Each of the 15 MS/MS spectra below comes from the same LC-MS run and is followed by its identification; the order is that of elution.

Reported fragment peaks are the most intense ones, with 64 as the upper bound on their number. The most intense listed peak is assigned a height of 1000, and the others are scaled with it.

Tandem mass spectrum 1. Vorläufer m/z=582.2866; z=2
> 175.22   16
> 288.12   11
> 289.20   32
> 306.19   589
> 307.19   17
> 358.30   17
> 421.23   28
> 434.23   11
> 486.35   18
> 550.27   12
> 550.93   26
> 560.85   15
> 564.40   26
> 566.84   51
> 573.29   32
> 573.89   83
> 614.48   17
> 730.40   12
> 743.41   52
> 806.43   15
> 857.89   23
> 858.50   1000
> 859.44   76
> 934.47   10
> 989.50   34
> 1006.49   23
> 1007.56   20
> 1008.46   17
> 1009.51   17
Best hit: (+229.16)-QQQEDMR [99%]
Monoisotopic mass: 1162.5604 Da
Protein's organism: Homo sapiens
Observed mass: 1162.559 Da
Peaks accounted for: y1 (175.22); y2-NH3 (289.20); y2 (306.19); b1 (358.30); y3 (421.23); b2 (486.35); precursor-H2O(2+) (573.29); b4 (743.41); b5 (858.50); b5+i (859.44); b6 (989.50)

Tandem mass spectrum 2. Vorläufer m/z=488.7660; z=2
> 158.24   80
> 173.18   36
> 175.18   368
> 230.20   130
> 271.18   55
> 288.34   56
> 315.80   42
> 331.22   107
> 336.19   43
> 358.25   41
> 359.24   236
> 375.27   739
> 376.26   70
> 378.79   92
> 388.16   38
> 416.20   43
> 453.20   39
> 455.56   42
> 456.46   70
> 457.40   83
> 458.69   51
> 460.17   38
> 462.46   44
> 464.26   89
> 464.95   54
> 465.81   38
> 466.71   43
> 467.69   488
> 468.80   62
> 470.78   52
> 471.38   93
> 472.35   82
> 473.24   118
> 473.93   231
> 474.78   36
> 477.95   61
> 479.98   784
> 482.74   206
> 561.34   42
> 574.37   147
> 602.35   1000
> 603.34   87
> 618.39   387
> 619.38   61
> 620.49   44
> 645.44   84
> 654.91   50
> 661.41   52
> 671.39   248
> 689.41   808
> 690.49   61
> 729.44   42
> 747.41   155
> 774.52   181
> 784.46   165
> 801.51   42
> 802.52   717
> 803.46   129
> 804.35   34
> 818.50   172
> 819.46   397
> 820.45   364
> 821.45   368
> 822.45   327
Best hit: (+229.16)-EGGESIR [98%]
Monoisotopic mass: 975.5188 Da
Protein's organism: Homo sapiens
Observed mass: 975.517 Da
Peaks accounted for: y1-NH3 (158.24); y1 (175.18); y2-NH3 (271.18); y2 (288.34); a1 (331.22); y3-NH3 (358.25); b1 (359.24); y3 (375.27); y3+i (376.26); b2 (416.20); b3 (473.24); precursor-H2O(2+) (479.98); y5 (561.34); a4 (574.37); b4 (602.35); b4+i (603.34); y6 (618.39); y6+i (619.38); a5 (661.41); b5-H2O (671.39); b5 (689.41); b5+i (690.49); a6 (774.52); b6-H2O (784.46); b6 (802.52); b6+i (803.46)

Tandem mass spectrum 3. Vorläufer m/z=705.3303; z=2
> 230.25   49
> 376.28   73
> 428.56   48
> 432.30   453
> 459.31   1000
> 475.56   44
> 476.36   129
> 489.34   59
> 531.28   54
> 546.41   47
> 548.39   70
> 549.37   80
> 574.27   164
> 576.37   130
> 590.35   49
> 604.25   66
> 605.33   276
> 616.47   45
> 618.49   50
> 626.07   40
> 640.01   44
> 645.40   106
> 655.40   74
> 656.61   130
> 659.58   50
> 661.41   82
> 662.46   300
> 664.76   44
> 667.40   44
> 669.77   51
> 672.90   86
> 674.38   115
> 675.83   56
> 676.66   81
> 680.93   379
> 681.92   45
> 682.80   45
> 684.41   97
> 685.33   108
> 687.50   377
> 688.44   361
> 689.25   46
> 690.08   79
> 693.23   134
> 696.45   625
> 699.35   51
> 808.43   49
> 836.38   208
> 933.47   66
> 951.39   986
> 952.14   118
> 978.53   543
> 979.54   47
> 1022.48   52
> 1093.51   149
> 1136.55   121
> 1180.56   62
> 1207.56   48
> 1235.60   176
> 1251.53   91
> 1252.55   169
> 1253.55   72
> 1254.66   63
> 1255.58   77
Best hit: (+229.16)-SDGSMEDANVR [99%]
Monoisotopic mass: 1408.6455 Da
Protein's organism: Homo sapiens
Observed mass: 1408.646 Da
Peaks accounted for: b2 (432.30); y4 (459.31); b3 (489.34); a4 (548.39); y5 (574.27); b4 (576.37); y6-H2O (685.33); precursor-H2O(2+) (696.45); a6 (808.43); b6 (836.38); b7-H2O (933.47); b7 (951.39); y9 (978.53); y9+i (979.54); b8 (1022.48); y10 (1093.51); b9 (1136.55); a10 (1207.56); b10 (1235.60)

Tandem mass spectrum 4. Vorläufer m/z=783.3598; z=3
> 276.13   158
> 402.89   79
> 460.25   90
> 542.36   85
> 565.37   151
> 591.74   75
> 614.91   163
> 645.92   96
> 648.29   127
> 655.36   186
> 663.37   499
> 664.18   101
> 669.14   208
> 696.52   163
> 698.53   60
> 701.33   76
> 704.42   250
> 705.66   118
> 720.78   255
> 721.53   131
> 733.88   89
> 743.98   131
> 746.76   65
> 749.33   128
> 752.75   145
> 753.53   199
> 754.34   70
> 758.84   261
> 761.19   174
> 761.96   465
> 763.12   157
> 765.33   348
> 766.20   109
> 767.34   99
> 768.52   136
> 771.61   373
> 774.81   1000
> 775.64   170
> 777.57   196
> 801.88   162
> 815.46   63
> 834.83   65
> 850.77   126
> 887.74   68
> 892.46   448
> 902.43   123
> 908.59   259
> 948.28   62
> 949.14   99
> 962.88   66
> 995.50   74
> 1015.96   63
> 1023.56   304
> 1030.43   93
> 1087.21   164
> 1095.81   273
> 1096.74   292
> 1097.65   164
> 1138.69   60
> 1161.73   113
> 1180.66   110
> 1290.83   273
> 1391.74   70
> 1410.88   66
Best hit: (+229.16)-EC(+57.02)ERDYQDDTLELYNR [99%]
Monoisotopic mass: 2347.0589 Da
Protein's organism: Homo sapiens
Observed mass: 2347.058 Da
Peaks accounted for: b4(2+) (402.89); b5(2+) (460.25); y4 (565.37); b3 (648.29); b8(2+) (663.37); b9(2+) (720.78); b10(2+) (771.61); precursor-H2O(3+) (777.57); y13(2+) (850.77); b12(2+) (892.46); b5-NH3 (902.43); y7 (908.59); b13(2+) (949.14); y15(2+) (995.50); y8 (1023.56); b14(2+) (1030.43); y9 (1138.69)

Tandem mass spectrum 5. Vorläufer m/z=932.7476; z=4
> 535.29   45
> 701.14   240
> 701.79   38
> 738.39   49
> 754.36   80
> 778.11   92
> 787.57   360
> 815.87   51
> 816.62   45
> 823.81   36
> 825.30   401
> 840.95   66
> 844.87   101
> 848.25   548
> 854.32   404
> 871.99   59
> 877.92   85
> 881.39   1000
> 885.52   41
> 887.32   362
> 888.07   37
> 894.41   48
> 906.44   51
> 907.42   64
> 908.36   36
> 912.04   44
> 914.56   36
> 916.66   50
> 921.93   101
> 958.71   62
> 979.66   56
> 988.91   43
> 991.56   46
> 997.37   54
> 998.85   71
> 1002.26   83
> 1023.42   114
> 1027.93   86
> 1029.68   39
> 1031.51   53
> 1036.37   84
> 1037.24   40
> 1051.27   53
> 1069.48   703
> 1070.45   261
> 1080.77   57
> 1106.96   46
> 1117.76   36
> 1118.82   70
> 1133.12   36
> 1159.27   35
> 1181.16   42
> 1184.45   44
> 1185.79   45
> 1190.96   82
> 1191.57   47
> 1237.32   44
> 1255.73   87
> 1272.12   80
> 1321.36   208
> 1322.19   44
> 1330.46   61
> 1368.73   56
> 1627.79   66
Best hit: (+229.16)-ETAENSLK(+229.16)K(+229.16)PVTDC(+57.02)VISVPSFFTDAER [98%]
Monoisotopic mass: 3726.9747 Da
Protein's organism: Homo sapiens
Observed mass: 3726.961 Da
Peaks accounted for: y9(2+) (535.29); b13(3+) (701.14); y6 (738.39); b15(3+) (787.57); b16(3+) (825.30); b9(2+) (844.87); b17(3+) (854.32); y15(2+) (871.99); y7 (885.52); b18(3+) (887.32); b13(2+) (1051.27); y9 (1069.48); y9+i (1070.45); y19-NH3(2+) (1190.96); b16(2+) (1237.32); y11 (1255.73); b18-H2O(2+) (1321.36); b18(2+) (1330.46); y12 (1368.73); y14 (1627.79)

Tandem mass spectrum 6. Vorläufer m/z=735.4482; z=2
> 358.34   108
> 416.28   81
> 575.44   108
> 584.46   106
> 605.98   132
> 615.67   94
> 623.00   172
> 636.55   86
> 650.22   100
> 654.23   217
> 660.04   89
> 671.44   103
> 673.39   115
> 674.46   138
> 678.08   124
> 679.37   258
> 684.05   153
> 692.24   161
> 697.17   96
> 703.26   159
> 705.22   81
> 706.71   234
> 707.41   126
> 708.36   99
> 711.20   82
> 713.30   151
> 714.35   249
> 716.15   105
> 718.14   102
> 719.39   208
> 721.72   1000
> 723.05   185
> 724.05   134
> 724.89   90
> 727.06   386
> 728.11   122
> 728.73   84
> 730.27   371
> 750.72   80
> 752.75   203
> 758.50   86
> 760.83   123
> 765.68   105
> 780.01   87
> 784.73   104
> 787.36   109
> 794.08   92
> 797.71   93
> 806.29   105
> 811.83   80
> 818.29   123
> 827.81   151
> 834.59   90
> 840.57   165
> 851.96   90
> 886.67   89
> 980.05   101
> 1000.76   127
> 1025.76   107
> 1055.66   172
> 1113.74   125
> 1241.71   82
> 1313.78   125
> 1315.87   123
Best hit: (+229.16)-QLLELVELQR [90%]
Monoisotopic mass: 1468.8816 Da
Protein's organism: Homo sapiens
Observed mass: 1468.882 Da
Peaks accounted for: b1 (358.34); y3 (416.28); b3 (584.46); b4 (713.30); y7 (886.67)

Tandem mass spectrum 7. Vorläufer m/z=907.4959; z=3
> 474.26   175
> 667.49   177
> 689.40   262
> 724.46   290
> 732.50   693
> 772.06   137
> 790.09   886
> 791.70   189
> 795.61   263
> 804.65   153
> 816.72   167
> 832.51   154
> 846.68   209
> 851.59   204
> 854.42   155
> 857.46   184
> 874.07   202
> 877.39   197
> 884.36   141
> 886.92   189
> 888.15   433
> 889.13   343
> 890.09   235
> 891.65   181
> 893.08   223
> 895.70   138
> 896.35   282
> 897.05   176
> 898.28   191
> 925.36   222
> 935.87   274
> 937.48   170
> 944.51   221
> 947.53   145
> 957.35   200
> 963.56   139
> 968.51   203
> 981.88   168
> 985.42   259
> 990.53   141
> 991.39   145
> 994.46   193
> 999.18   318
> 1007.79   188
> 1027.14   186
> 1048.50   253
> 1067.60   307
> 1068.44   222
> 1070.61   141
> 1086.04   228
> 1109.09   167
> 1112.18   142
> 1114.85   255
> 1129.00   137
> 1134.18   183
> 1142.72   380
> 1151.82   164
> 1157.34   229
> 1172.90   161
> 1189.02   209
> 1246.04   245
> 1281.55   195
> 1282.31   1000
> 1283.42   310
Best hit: (+229.16)-DELFGTVK(+229.16)DDLSFAGYQK(+229.16) [99%]
Monoisotopic mass: 2719.4677 Da
Protein's organism: Homo sapiens
Observed mass: 2719.466 Da
Peaks accounted for: b2 (474.26); y3 (667.49); y4 (724.46); b9(2+) (732.50); b10(2+) (790.09); y5 (795.61); b11(2+) (846.68); b13(2+) or a7 (963.56); y14(2+) (994.46); b14(2+) (999.18); y15(2+) (1067.60); b16(2+) (1109.09); y8 (1142.72); y17(2+) (1189.02)

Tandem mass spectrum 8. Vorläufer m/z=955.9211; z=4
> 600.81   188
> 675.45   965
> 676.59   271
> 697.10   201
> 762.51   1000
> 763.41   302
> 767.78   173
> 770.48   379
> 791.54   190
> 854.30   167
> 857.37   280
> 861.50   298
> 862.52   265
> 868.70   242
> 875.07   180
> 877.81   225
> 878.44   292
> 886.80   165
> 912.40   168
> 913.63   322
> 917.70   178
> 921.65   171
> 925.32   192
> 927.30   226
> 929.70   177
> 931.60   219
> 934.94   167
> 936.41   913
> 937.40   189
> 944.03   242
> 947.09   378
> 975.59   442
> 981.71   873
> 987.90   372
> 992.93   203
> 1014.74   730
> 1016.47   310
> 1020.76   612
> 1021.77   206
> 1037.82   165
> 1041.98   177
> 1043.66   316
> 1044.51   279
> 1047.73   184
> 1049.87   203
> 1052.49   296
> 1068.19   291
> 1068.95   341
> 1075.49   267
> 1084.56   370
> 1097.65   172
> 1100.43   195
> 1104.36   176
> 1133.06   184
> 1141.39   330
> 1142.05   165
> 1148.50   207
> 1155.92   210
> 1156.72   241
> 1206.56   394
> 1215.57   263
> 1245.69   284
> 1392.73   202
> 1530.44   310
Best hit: (+229.16)-TLEDEEEMWFNTDEDDMEDGEAVVSPSDK(+229.16) [90%]
Monoisotopic mass: 3819.6545 Da
Protein's organism: Homo sapiens
Observed mass: 3819.655 Da
Peaks accounted for: y4 (675.45); y4+i (676.59); y5 (762.51); y5+i (763.41); y14(2+) (854.30); y6 (861.50); y15(2+) (912.40); b7 (1075.49); y18(2+) (1084.56); y19(2+) (1141.39); b8 (1206.56); b9 (1392.73); b24(2+) (1530.44)

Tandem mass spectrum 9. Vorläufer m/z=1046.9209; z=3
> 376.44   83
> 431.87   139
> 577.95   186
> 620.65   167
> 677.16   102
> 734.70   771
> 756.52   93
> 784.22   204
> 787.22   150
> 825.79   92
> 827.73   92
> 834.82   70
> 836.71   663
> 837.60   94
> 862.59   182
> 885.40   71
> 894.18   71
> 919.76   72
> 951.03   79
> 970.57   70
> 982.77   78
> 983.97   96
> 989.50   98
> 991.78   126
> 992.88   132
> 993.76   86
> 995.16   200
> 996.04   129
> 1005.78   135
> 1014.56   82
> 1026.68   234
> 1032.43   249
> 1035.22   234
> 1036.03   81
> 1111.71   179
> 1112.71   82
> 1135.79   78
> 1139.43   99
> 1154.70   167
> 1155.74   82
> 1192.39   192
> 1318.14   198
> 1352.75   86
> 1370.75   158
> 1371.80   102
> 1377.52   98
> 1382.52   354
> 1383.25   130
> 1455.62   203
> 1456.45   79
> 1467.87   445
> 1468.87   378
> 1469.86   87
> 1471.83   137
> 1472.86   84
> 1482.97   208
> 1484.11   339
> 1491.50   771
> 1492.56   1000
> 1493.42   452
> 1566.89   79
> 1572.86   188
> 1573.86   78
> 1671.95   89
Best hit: (+229.16)-RIQEIIEQLDVTTSEYEK(+229.16)EK(+229.16) [99%]
Monoisotopic mass: 3137.7428 Da
Protein's organism: Homo sapiens
Observed mass: 3137.741 Da
Peaks accounted for: y1 (376.44); y3(2+) (431.87); y5(2+) (577.95); b8(2+) (620.65); b10(2+) (734.70); b4 (756.52); b11(2+) (784.22); y9(2+) (787.22); b12(2+) (834.82); y10(2+) (836.71); y3 (862.59); y11(2+) (894.18); b14-H2O(2+) (919.76); b6 (982.77); b15(2+) (992.88); y13-H2O(2+) (1005.78); y13(2+) (1014.56); b7 (1111.71); b7+i (1112.71); y15(2+) (1135.79); b17(2+) (1139.43); y5 (1154.70); y5+i (1155.74); y16(2+) (1192.39); b18(2+) (1318.14); b9 or y7-H2O (1352.75); y7 (1370.75); y7+i (1371.80); y19(2+) (1377.52); b19(2+) (1382.52); b10 (1467.87); b10+i (1468.87); y8 (1471.83); y8+i (1472.86); b11 (1566.89); y9 (1572.86); y9+i (1573.86); y10 (1671.95)

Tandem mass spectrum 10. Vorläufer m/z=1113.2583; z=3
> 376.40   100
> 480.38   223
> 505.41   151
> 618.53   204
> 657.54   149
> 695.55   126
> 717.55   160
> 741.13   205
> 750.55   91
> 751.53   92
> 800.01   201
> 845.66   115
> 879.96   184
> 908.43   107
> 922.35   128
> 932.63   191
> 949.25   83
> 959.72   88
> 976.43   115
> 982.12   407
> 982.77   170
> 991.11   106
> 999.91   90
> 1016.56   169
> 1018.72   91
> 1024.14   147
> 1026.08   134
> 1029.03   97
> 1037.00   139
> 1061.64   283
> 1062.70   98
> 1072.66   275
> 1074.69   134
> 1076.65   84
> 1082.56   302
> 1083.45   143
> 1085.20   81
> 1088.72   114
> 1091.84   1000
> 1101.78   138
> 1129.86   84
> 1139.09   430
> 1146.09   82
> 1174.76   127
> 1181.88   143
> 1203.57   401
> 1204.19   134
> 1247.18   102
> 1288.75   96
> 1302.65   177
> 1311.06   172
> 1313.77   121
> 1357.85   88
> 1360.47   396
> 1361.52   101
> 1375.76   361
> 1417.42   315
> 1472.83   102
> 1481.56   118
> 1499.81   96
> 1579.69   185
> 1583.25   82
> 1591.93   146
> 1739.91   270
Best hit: (+229.16)-K(+229.16)AEGDLGPSWVC(+57.02)GFSNLESQVLEK(+229.16) [99%]
Monoisotopic mass: 3336.7633 Da
Protein's organism: Homo sapiens
Observed mass: 3336.753 Da
Peaks accounted for: y1 (376.40); b5(2+) (480.38); y2 (505.41); y3 (618.53); b9(2+) (657.54); y4 (717.55); b10(2+) (750.55); b11(2+) (800.01); y5 (845.66); b12(2+) (879.96); b13(2+) (908.43); y6 (932.63); b5 (959.72); b14(2+) (982.12); b15-H2O(2+) (1016.56); y7 (1061.64); y7+i (1062.70); b6 (1072.66); b16(2+) (1082.56); b17(2+) (1139.09); y8 (1174.76); b18(2+) (1203.57); b19(2+) (1247.18); y9 (1288.75); b20(2+) (1311.06); b9 (1313.77); y10-H2O (1357.85); b21(2+) (1360.47); y10 (1375.76); b22(2+) (1417.42); b23-H2O(2+) (1472.83); b10 (1499.81); y13 (1739.91)

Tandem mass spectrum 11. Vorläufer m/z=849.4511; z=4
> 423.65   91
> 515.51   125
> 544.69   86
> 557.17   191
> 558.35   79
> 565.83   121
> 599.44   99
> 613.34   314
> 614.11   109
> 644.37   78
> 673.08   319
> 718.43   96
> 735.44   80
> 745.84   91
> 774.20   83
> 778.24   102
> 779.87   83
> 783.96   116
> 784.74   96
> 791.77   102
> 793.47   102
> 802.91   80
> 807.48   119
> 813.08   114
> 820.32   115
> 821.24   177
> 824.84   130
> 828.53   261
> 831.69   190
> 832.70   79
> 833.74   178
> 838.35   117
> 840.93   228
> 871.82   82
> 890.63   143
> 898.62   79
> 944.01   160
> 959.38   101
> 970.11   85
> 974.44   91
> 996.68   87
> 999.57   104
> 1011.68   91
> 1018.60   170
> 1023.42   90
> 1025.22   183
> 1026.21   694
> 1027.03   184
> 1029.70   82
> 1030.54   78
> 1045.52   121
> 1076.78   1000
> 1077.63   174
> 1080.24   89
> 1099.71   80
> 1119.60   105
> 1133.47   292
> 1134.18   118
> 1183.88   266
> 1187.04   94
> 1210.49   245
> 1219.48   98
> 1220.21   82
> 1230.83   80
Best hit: (+229.16)-SLQTADIATITPDQVRPIAYIDFENAFR [90%]
Monoisotopic mass: 3393.7772 Da
Protein's organism: Homo sapiens
Observed mass: 3393.775 Da
Peaks accounted for: b11(2+) (673.08); y7 (898.62); y8 or b8-H2O (1011.68); y17(2+) (1026.21); b8 (1029.70); y18(2+) (1076.78); y19(2+) (1133.47); y20(2+) or b20-H2O(2+) (1183.88); y21(2+) (1219.48)

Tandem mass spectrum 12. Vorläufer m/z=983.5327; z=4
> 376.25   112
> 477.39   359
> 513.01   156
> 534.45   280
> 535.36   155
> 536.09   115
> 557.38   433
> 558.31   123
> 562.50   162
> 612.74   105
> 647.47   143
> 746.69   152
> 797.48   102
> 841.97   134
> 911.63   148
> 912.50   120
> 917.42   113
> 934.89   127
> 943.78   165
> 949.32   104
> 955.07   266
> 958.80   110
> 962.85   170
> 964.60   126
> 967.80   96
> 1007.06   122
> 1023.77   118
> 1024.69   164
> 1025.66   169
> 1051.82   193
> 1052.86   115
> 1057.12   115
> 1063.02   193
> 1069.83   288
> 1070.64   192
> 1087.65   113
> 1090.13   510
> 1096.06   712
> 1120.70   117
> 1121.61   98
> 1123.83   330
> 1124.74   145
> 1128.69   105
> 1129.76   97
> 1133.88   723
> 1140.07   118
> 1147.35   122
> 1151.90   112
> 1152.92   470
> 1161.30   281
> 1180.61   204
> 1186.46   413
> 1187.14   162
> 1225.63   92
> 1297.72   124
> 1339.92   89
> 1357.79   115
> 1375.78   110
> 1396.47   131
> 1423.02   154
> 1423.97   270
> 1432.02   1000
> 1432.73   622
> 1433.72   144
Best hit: (+229.16)-DLVPTGVLVTNGDYDQEQFADNQIPLLVIGTK(+229.16) [90%]
Monoisotopic mass: 3930.1032 Da
Protein's organism: Homo sapiens
Observed mass: 3930.102 Da
Peaks accounted for: y1 (376.25); y2 (477.39); y3 (534.45); b3 (557.38); b3+i (558.31); y4 (647.47); y5 (746.69); b7 (911.63); y15(2+) (943.78); b17(2+) (1023.77); b8 (1024.69); y8-H2O (1051.82); y8-H2O+i (1052.86); y8 (1069.83); y8+i (1070.64); b18(2+) (1087.65); b9 (1123.83); b9+i (1124.74); b19(2+) (1161.30); b24-H2O(2+) (1423.02); b24(2+) (1432.02)

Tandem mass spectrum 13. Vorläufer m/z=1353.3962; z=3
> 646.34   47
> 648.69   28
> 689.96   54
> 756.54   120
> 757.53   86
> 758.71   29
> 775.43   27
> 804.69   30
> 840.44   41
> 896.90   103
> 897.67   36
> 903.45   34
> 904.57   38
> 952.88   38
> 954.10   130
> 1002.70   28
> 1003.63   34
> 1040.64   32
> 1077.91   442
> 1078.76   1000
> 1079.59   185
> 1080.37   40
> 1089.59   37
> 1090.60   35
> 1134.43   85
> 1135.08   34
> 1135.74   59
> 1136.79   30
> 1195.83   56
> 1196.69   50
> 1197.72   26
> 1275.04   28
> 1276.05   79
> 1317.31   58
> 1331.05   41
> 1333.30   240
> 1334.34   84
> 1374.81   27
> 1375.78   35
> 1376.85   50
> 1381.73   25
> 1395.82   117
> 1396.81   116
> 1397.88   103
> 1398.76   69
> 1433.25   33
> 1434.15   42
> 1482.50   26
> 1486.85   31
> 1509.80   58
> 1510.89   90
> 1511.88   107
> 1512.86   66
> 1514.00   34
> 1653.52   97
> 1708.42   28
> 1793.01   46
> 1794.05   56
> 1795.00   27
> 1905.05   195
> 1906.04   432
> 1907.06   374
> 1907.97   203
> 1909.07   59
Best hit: (+229.16)-SLVNIPADGVTVDPALLPPAC(+57.02)LGALGDLSVEQPVQFR [90%]
Monoisotopic mass: 4057.1761 Da
Protein's organism: Homo sapiens
Observed mass: 4057.167 Da
Peaks accounted for: y5 (646.34); b5 (756.54); y7 (903.45); y8 (1002.70); y20(2+) (1077.91); b9-H2O (1078.76); b9-H2O+i (1079.59); y9 (1089.59); y21(2+) (1134.43); b10 (1195.83); b10+i (1196.69); y24(2+) (1275.04); y12 (1374.81); y26(2+) (1381.73); b12 (1395.82); b12+i (1396.81); b13 (1510.89); y33(2+) (1708.42); b17 (1905.05)

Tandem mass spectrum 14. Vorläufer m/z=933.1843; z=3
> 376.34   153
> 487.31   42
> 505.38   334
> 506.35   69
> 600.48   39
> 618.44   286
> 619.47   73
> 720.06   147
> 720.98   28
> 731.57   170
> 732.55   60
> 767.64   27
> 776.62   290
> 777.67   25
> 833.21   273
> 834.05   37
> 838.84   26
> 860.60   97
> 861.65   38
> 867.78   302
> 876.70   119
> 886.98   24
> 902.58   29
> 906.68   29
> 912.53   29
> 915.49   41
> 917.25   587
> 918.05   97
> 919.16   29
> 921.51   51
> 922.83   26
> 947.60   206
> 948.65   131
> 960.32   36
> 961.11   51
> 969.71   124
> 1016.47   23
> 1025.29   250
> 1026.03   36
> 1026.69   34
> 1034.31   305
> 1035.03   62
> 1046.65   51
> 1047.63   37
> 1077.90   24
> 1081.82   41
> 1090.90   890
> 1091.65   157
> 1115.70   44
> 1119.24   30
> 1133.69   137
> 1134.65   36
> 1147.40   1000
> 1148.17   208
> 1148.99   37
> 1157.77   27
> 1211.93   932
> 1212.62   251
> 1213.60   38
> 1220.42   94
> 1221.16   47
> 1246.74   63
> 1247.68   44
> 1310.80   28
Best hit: (+229.16)-LHDMVDQLEQILSVSELLEK(+229.16) [99%]
Monoisotopic mass: 2796.5349 Da
Protein's organism: Homo sapiens
Observed mass: 2796.531 Da
Peaks accounted for: y1 (376.34); y2-H2O (487.31); y2 (505.38); y2+i (506.35); y3-H2O (600.48); y3 (618.44); y3+i (619.47); b10(2+) (720.06); y4 (731.57); y4+i (732.55); b11(2+) (776.62); b12(2+) (833.21); y5 (860.60); y5+i (861.65); b13-H2O(2+) (867.78); b13(2+) (876.70); a6 (912.53); b14-H2O(2+) (917.25); y6 (947.60); y6+i (948.65); b15(2+) (969.71); b16-H2O(2+) (1025.29); b16(2+) (1034.31); y7 (1046.65); y7+i (1047.63); b17(2+) (1090.90); y8-H2O (1115.70); y8 (1133.69); y8+i (1134.65); b18(2+) (1147.40); b19(2+) (1211.93); y9 (1246.74); y9+i (1247.68); b9 (1310.80)

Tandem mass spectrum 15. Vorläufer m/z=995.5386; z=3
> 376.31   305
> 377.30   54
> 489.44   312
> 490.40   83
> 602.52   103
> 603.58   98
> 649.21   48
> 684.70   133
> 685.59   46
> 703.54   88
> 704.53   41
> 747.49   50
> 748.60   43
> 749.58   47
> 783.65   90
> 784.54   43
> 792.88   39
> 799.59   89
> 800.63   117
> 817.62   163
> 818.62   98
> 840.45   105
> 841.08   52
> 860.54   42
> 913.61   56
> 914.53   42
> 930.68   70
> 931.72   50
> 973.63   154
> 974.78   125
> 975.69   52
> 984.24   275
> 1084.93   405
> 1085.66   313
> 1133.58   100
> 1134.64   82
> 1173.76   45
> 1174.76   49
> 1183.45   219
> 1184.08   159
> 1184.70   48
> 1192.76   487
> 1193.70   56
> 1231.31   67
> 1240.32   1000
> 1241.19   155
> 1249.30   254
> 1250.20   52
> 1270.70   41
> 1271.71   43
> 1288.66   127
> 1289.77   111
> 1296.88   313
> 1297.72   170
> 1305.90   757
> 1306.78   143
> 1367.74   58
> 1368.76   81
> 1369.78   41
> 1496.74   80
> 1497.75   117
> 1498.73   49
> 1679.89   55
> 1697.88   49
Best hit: (+229.16)-QLFELLC(+57.02)YAESIDDQLNTLLK(+229.16) [99%]
Monoisotopic mass: 2983.5982 Da
Protein's organism: Homo sapiens
Observed mass: 2983.594 Da
Peaks accounted for: y1 (376.31); y1+i (377.30); y2 (489.44); y2+i (490.40); y3 (602.52); b9(2+) (684.70); y4 (703.54); y4+i (704.53); b4 (747.49); b11-H2O(2+) (783.65); y5-H2O (799.59); y12-H2O(2+) or y5-NH3 (800.63); y5 (817.62); y5+i (818.62); b5 (860.54); y6-NH3 (913.61); y6-NH3+i (914.53); y6 (930.68); y6+i (931.72); b6 (973.63); b16(2+) (1084.93); b7 (1133.58); b7+i (1134.64); y8 (1173.76); y18(2+) (1184.08); y9-H2O (1270.70); y9-NH3 (1271.71); y9 (1288.66); y9+i (1289.77); b8 (1296.88); b8+i (1297.72); b9 (1367.74); b10 (1496.74); b12-NH3 (1679.89)

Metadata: Sample organism: Homo sapiens. Enzyme used for proteolysis: trypsin. Spectra were acquired by CID fragmentation; the instrument was Orbitrap Fusion Lumos. Fragment m/z values are accurate only to about 0.5.